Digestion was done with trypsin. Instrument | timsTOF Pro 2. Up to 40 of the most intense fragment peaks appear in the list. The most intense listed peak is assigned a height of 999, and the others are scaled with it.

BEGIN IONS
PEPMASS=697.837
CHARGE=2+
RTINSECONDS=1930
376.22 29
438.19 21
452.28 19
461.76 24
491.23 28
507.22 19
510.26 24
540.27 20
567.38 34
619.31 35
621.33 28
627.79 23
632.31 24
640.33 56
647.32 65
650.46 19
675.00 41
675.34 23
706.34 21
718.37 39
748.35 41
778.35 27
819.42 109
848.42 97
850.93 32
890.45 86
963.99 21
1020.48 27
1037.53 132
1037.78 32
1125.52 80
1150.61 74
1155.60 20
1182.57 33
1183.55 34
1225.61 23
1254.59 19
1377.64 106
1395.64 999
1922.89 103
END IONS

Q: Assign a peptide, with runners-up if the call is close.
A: DEIFATAKENEK (confidence 99%)

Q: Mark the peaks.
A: y9-H2O++ at 510.26; y11++ at 640.33; y6 at 718.37; b7 at 748.35; y7 at 819.42; y8 at 890.45; y9 at 1037.53; y10 at 1150.61